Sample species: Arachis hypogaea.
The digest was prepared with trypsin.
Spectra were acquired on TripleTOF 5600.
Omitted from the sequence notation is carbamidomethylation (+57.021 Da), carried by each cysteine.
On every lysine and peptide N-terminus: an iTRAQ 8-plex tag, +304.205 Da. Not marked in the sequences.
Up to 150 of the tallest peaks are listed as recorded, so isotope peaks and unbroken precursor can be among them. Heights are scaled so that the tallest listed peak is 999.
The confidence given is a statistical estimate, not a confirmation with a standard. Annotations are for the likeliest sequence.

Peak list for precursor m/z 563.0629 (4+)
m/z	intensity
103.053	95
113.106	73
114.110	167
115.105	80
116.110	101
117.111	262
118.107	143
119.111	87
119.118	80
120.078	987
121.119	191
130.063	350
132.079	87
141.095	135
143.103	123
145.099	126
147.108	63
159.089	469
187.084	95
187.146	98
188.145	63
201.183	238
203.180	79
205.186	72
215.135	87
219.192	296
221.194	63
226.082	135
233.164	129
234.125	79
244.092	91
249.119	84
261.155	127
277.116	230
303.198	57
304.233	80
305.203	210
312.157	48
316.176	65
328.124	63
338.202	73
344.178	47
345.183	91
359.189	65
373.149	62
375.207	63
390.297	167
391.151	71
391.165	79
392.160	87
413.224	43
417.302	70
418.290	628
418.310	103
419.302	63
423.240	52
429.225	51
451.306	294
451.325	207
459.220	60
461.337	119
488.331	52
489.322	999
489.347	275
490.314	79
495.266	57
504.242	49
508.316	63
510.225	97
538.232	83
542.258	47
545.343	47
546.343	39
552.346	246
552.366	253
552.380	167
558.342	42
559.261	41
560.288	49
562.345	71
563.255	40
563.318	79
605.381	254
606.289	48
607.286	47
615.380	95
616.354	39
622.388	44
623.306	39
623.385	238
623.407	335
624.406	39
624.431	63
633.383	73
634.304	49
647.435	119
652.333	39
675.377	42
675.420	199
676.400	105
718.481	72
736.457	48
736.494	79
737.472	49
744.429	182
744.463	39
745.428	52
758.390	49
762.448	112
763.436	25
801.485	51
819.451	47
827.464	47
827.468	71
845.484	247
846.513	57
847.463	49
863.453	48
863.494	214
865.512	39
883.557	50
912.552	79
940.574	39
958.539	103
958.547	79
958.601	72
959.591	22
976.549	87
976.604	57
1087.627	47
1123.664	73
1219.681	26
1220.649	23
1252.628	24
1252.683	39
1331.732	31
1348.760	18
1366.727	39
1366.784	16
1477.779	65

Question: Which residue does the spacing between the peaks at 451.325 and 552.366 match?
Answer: For a gap of 101.041, the match is threonine (T), with residue mass 101.048.

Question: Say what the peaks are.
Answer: y1 451.33, y2 552.37, y3 623.41, y4 736.49, y5 883.56, y10 2+ 744.43, b1 418.29, b2 489.32, b3 675.42, b4 762.45, b5 863.49, b6 976.60, b7 1123.66, b8 1252.68, b9 1366.73, y3-H2O 605.38, y3-H2O 2+ 303.20, y4-H2O 718.48, y6-H2O 2+ 490.31, b5-H2O 845.48, b6-H2O 958.55, b9-H2O 1348.76, a1 390.30, a2 461.34, a3 647.44, int(EN-H2O) 226.08, int(EN) 244.09, int(FE) 277.12, int(FEN-H2O) 373.15, int(NFL) 375.21, int(FEN) 391.17, int(LFEN) 504.24, int(FENF) 538.23, imm. W 159.09, tag reporter 113.11, tag reporter 114.11, tag reporter 115.11, tag reporter 116.11, tag reporter 117.11, tag reporter 118.11, tag reporter 119.11, tag reporter 119.12, tag reporter 121.12, y3 M+1 624.41

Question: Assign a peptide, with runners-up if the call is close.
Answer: LAWSTLFENFLATK (0.99)